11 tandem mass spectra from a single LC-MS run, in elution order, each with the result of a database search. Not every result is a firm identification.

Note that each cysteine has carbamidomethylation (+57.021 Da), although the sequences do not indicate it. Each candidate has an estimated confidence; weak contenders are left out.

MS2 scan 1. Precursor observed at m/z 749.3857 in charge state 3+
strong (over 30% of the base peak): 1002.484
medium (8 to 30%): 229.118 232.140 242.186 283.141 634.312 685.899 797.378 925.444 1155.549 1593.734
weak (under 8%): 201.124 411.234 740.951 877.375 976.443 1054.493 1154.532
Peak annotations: y2 = 232.140 | y13 = 1593.734 | y15^2 = 925.444 | y17^2 = 1002.484 | b2 = 242.186 | internal-VE-CO = 201.124 | internal-VE = 229.118 | internal-PGQ = 283.141 | internal-KPGQ = 411.234
Best hit: LKPGQKPQETYVEQCLNGR isolated at M+1, 0.60

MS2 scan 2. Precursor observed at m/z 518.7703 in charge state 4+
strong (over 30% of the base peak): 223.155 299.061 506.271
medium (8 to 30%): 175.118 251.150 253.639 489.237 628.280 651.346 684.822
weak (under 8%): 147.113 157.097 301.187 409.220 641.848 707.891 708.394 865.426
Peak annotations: y1 = 175.118 | y3 = 409.220 | y4 = 506.271 | y4^2 = 253.639 | b8 = 865.426 | y4-NH3 = 489.237
Best hit: QHAQESALKGTETALPYAR isolated at M+1, 0.60

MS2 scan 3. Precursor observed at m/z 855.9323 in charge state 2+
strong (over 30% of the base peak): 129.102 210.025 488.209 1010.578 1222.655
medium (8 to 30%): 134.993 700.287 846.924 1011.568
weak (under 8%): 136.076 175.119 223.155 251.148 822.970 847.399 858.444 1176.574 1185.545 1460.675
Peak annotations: y1 = 175.119 | y9 = 1010.578 | y11 = 1222.655 | b4 = 488.209 | b6 = 700.287 | b10 = 1185.545 | parent-NH3^2 = 846.924
Best hit: RSEDPDFPLQPPVGR isolated at M+1, 0.85
Monoisotopic mass: 1708.8533 Da
Residues the ladder does not order: R1-D4, P5-D6, F7-Q10, P11-G14

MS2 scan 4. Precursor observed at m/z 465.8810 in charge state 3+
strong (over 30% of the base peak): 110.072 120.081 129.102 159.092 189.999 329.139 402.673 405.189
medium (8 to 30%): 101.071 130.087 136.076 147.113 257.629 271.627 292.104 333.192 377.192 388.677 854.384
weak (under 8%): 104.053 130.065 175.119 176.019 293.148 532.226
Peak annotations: y1 = 147.113 | y2 = 333.192 | y6 = 854.384 | b3 = 292.104 | b4 = 405.189 | b5^2 = 271.627 | b6^2 = 329.139 | b7^2 = 402.673 | b9^2 = 532.226 | y1-H2O = 129.102 | y1-NH3 = 130.087 | a4 = 377.192 | Q immonium = 101.071 | M immonium = 104.053 | H immonium = 110.072 | F immonium = 120.081 | W immonium = 159.092
Best hit: HN(-17.03)GLHDFMQWK, 0.70

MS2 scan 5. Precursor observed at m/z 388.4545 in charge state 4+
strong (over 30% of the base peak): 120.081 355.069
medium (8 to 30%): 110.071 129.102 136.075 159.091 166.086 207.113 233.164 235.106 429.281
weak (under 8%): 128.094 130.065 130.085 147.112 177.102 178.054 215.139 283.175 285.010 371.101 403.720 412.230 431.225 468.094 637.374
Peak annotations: y1 = 147.112 | y4 = 429.281 | y6 = 637.374 | y7^2 = 412.230 | b2 = 235.106 | y1-H2O = 129.102 | y1-NH3 = 130.085 | y7-NH3^2 = 403.720 | b4-H2O = 431.225 | a2 = 207.113 | internal-LT = 215.139 | internal-PGK = 283.175 | H immonium = 110.071 | F immonium = 120.081 | Y immonium = 136.075 | W immonium = 159.091
Best hit: AYLTFMWAHPGKK isolated at M+1, 0.90
Monoisotopic mass: 1548.7911 Da
Residues the ladder does not order: A1-Y2, L3-M6, A8-H9, P10-K12

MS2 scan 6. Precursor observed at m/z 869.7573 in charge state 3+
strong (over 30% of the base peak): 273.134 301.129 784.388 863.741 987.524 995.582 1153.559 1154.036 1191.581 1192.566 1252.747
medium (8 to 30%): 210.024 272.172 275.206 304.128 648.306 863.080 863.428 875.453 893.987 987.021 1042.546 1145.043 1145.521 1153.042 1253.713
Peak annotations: y2 = 275.206 | y10 = 1252.747 | y15^2 = 893.987 | y16^2 = 987.021 | y17-NH3^2 = 1042.546 | parent-H2O^3 = 863.428 | parent-NH3^3 = 863.741 | y16^2 13C = 987.524
Best hit: DDGSMQWAYDGKPLYTFIKDKK isolated at M+1, 0.60

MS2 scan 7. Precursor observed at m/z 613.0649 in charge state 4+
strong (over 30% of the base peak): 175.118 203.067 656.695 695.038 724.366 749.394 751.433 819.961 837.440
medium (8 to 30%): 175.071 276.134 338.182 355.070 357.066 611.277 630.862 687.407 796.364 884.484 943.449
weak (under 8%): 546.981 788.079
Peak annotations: y1 = 175.118 | y10^2 = 630.862 | y11^2 = 687.407 | y12^2 = 751.433 | y13^2 = 819.961 | y13^3 = 546.981 | y14^2 = 884.484 | y16^3 = 656.695 | y17^3 = 695.038 | y18^3 = 749.394 | b2 = 203.067 | a2 = 175.071
Best hit: SDYDSLEHQLALFNREINKR isolated at M+1, 0.90
Monoisotopic mass: 2447.2193 Da
Residues the ladder does not order: S1-D2, S5-L6, A11-K19

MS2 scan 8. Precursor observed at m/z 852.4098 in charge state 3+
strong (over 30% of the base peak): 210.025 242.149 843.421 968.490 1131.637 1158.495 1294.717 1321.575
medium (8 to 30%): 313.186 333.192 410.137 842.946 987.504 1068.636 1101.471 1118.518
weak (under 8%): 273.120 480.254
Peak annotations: y4 = 480.254 | y10 = 1101.471 | y11 = 1158.495 | y12 = 1321.575 | b2 = 242.149 | b3 = 313.186 | internal-GTN = 273.120
Best hit: LQAVLNSMVGGYYGGGTNYEDAFK isolated at M+1, 0.85
Monoisotopic mass: 2553.1846 Da
Residues the ladder does not order: L1-Q2, V4-Y12, G15-E20, D21-K24

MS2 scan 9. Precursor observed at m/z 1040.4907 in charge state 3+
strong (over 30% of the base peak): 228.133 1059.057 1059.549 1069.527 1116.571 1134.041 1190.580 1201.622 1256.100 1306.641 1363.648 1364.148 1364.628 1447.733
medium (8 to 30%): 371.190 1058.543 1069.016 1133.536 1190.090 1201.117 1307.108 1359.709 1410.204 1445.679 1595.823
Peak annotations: y19^2 = 1069.527 | y20^2 = 1134.041 | y21^2 = 1190.580 | y22^2 = 1256.100 | y23^2 = 1306.641 | y24^2 = 1364.148 | y25^2 = 1445.679 | b3 = 228.133
Best hit: GVAYDTMLESYVLN(+0.98)STATRHDMDSLAQK isolated at M+2, 0.45; or GVAYDTMLESYVLNSTATRHDMDSLAQ(+0.98)K isolated at M+2, 0.25; or GVAYDTMLESYVLNSTATRHDMDSLAQK isolated at M+3, 0.15

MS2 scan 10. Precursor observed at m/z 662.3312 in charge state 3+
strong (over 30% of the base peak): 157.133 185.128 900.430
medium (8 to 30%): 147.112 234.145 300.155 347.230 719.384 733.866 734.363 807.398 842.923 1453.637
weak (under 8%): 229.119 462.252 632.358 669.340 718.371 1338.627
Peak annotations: y1 = 147.112 | y2 = 234.145 | y3 = 347.230 | y4 = 462.252 | y6 = 632.358 | y7 = 719.384 | y11^2 = 669.340 | y12^2 = 733.866 | y13^2 = 807.398 | y14^2 = 842.923 | y15^2 = 900.430 | b2 = 185.128 | b3 = 300.155 | a2 = 157.133 | internal-LD = 229.119 | y12^2 13C = 734.363
Best hit: ALDAFEERFWSGIDLSK isolated at M+1, 0.99
Monoisotopic mass: 1982.9738 Da
Residues the ladder does not order: A1-L2, E7-W10, G12-I13

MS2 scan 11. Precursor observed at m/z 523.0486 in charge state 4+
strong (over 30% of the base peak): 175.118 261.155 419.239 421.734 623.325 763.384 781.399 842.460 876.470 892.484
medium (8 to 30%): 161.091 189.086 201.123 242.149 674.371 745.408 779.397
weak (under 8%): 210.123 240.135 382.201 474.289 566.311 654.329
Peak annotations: y4 = 474.289 | y6 = 674.371 | y7 = 745.408 | y8 = 842.460 | y8^2 = 421.734 | b8 = 779.397 | b9 = 892.484 | b3-H2O = 210.123 | internal-APA = 240.135 | internal-AVA = 242.149
Best hit: GLGHTLAELLAVAPAAEVVEK isolated at M+1, 0.90
Monoisotopic mass: 2087.1627 Da
Residues the ladder does not order: G1-E8, L10-A13, A16-E17, V18-K21

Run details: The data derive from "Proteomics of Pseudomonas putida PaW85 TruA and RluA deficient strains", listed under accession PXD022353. Sample source (organism): Pseudomonas putida KT2440. Sample conditions: strain: PaW85 (KT2440 isogenic); material: whole cells; genotype: rluA deletion; medium: M9 glucose + casamino acids; time: mid-log phase. The enzyme used for digestion was trypsin. Spectra from LTQ Orbitrap XL.